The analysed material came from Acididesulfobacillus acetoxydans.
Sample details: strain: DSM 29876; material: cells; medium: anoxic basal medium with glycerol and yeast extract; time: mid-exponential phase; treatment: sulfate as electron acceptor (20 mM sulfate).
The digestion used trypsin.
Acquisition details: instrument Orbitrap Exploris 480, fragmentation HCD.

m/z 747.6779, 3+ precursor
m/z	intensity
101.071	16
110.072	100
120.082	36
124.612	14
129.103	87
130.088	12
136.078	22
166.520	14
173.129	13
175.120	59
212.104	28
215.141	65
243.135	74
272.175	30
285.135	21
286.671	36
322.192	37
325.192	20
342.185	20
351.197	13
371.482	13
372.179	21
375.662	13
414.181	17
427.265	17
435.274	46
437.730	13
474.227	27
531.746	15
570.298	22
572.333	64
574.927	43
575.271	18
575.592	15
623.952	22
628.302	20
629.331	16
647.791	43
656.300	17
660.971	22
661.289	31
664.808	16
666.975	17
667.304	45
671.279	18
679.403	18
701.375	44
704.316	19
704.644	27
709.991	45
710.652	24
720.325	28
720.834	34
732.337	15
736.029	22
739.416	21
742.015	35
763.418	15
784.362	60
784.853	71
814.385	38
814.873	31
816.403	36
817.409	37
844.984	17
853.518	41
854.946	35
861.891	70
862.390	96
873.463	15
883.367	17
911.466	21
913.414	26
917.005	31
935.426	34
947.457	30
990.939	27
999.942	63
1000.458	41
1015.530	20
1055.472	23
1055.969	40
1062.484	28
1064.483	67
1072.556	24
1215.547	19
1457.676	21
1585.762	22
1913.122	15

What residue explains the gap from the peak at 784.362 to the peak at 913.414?
The observed gap, 129.052, agrees with the residue mass of glutamate (E), 129.043.

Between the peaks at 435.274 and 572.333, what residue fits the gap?
The separation is 137.059, consistent with histidine (H) at residue mass 137.059.

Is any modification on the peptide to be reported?
The answer is yes: oxidation on H9.

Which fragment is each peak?
y1: 175.12
y2: 322.19
y3: 435.27
y4: 572.33
y4 2+: 286.67
y5: 701.38
y5 2+: 351.20
y6: 816.40
y7: 947.46
y7 2+: 474.23
y8: 1062.48
y8 2+: 531.75
y9: 1215.55
y10 2+: 664.81
y11: 1457.68
y13 2+: 861.89
y14 2+: 935.43
y14 3+: 623.95
y15 2+: 999.94
y16 2+: 1064.48
b2: 243.14
b3: 372.18
b5: 656.30
b6: 784.36
b7: 913.41
b10 2+: 647.79
y5-H2O 2+: 342.19
y11-H2O 2+: 720.33
y12-NH3 2+: 784.85
y15-H2O 2+: 990.94
y16-H2O 2+: 1055.47
y16-NH3 2+: 1055.97
b11-H2O 2+: 704.32
a2: 215.14
p-NH3 3+: 742.02
internal-FH: 285.14
internal-EFH: 414.18
imm(Q): 101.07
imm(H): 110.07
imm(F): 120.08
y6 iso1: 817.41
y13 2+ iso1: 862.39

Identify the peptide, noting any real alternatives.
IEEFHQEIH[Oxidation]DMDEHLFR
Match probability: 0.95